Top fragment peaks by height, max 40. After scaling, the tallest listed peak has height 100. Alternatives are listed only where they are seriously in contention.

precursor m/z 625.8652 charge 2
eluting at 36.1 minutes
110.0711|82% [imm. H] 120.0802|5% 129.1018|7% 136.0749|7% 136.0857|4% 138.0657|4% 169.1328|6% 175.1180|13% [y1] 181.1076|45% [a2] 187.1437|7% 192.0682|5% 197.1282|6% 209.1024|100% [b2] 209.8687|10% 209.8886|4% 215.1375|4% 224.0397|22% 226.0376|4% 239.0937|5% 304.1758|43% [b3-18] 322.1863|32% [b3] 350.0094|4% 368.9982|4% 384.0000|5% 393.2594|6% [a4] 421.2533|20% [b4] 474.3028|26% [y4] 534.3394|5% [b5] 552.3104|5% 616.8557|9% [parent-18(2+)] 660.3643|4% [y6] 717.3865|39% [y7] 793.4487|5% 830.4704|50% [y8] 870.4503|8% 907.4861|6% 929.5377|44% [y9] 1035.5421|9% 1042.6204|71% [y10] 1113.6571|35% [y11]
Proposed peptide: HALVIGADVLSR
How sure: 99%
Modified residues: none | Molecular formula: C55H95N17O16 | Theoretical neutral mass: 1249.7143 Da | Error: +1.3 ppm | Share of listed intensity explained: 81% | Bond coverage: 8 of 11 | Precursor neutral mass: 1249.716 Da | Order not shown by the fragments: A7-D8, V9-S11

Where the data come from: The proteins underwent trypsin digestion. The mass spectrometer used for acquisition was Q Exactive HF.